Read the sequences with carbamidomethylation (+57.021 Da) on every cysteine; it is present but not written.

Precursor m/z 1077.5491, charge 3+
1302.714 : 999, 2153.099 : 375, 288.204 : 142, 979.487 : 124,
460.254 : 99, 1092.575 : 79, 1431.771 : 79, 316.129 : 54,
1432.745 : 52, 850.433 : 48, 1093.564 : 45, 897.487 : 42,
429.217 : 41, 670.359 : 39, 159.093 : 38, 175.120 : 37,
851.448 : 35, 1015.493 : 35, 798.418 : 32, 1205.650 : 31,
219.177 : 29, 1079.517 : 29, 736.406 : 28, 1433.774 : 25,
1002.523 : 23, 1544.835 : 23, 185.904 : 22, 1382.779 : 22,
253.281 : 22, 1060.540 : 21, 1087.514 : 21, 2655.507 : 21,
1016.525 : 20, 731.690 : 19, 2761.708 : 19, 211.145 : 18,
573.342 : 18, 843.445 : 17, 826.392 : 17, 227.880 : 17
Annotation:
| m/z | ion |
|---|---|
| 175.120 | y1 |
| 288.204 | y2 |
| 460.254 | y4 |
| 573.342 | y5 |
| 736.406 | y6 |
| 850.433 | y7 |
| 979.487 | y8 |
| 1092.575 | y9 |
| 1205.650 | y10 |
| 1302.714 | y11 |
| 1431.771 | y12 |
| 1544.835 | y13 |
| 1016.525 | y18++ |
| 316.129 | b2 |
| 429.217 | b3 |
| 670.359 | b5 |
| 798.418 | b6 |
| 897.487 | b7 |
| 211.145 | int(PL) |
| 159.093 | immonium W |
Proposed sequence: WELLQQVNTSTGTNNLEPLLENYIGDLR 99%
Mods: none
Chemical formula: C142H224N38O48
Mass error: -0.0 ppm
Intensity explained: 70%
Cleavages seen: 18 of 27
Protein: Keratin, type II cytoskeletal 1b (KRT77, Q7Z794)
Position in protein: 196-223
Protein's organism: Homo sapiens
Observed mass: 3229.625 Da
Residues whose order the peaks leave open: W1-E2, L4-Q5, N8-S10, T11-N15, G25-D26

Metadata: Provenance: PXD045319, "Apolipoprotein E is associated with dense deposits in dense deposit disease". This one is from Homo sapiens. The protease used was trypsin.